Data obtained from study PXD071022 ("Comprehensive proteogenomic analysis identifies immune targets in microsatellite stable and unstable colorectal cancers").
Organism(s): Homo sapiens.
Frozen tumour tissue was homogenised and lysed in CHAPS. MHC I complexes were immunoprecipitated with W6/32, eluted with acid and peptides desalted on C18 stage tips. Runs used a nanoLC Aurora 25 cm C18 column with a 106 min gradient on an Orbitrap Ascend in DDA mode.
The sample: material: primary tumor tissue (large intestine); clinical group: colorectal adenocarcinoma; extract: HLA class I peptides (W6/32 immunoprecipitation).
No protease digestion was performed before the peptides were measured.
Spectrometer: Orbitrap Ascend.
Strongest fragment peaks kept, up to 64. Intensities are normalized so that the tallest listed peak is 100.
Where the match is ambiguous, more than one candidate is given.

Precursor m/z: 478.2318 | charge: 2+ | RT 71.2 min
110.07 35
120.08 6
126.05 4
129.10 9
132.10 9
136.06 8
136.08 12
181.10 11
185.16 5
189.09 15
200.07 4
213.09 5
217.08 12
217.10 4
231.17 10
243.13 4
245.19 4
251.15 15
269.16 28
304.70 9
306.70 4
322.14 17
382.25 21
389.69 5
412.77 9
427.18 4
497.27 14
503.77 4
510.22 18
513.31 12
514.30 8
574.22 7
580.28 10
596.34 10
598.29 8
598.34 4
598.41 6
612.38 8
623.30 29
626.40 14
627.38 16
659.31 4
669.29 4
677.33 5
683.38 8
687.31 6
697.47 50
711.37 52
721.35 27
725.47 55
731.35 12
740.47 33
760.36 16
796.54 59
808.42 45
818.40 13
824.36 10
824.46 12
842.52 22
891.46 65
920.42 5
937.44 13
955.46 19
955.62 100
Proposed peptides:
1) M[Oxidation]PDVDLHL | 0.99
Mods: oxidation on M1
Molecular formula: C41H66N10O14S
Calculated mass: 954.4481 Da
Precursor error: +1.0 ppm
Protein's organism: Homo sapiens
Measured neutral mass: 954.449 Da
Order not shown by the fragments: none
Identified fragments: y1 132.10, y2 269.16, y3 382.25, y4 497.27, y5 596.34, y6 711.37, y7 808.42, b5 574.22, b6 687.31, b7 824.36, y2-H2O 251.15, b2-CH4SO 181.10, b5-CH4SO 510.22, b6-CH4SO 623.30, b6-H2O 669.29, b7-CH4SO 760.36, a2 217.10, a6 659.31, prec 955.46, internal-PDVD 427.18, internal-PDVDLH 677.33, imm(H) 110.07